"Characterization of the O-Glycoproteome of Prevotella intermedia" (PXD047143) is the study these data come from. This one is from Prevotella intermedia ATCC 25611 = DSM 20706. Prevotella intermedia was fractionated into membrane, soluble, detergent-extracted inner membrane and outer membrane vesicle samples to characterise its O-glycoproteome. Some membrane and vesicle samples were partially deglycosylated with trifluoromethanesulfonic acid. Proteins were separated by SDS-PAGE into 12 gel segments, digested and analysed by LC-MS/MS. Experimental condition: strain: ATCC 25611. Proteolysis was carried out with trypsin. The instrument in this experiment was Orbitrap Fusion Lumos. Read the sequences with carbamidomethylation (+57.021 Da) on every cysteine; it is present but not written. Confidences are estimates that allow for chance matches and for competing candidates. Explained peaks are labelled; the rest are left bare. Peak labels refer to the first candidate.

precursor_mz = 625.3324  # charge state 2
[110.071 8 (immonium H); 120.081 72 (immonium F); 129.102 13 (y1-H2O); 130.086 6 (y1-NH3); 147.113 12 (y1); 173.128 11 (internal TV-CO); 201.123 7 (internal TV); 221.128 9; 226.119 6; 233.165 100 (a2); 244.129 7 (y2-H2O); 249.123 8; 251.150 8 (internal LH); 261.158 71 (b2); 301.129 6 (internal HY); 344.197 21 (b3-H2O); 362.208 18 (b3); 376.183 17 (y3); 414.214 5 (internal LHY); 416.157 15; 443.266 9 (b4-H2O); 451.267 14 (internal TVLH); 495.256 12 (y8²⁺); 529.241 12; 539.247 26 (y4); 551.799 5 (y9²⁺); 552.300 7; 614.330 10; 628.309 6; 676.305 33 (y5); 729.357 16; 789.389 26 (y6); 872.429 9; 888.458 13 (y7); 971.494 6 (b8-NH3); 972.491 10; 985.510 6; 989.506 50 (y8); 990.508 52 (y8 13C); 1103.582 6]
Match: FLTVLHYNN(deam)K
Estimated probability: 0.60
Other candidates: FLTVLHYN(deam)NK, 0.20; FLTVIHYN(deam)NK, 0.20